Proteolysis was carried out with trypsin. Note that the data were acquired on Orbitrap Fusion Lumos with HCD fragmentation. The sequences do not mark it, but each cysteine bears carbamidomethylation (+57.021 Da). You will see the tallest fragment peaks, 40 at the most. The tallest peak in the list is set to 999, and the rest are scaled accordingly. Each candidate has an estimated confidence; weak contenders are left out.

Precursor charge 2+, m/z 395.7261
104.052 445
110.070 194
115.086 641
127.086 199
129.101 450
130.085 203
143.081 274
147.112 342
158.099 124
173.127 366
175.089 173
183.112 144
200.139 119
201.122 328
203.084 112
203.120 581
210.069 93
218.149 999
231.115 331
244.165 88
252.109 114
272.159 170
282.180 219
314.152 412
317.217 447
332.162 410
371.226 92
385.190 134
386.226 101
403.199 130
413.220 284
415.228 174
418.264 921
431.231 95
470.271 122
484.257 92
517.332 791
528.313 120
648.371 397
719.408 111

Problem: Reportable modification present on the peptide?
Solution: No, there is none to report.

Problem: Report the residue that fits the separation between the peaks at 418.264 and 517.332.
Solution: Taking the difference yields 99.068, in agreement with valine (V), residue mass 99.068.

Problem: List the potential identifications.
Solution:
#1 AAMVTVAK: secure

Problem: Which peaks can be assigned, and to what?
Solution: imm M at 104.052 | a2 at 115.086 | y1-H2O at 129.101 | y1-NH3 at 130.085 | b2 at 143.081 | y1 at 147.112 | internal AM-CO at 175.089 | y2-H2O at 200.139 | y2-NH3 at 201.122 | internal AM at 203.084 | internal MV-CO at 203.120 | y2 at 218.149 | internal MV at 231.115 | internal TVA at 272.159 | internal MVT-H2O at 314.152 | y3 at 317.217 | internal MVT at 332.162 | internal VTVA at 371.226 | internal AMVT at 403.199 | y4 at 418.264 | internal MVTV at 431.231 | y5 at 517.332 | y6 at 648.371 | y7 at 719.408

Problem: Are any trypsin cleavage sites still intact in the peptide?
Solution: No missed cleavages.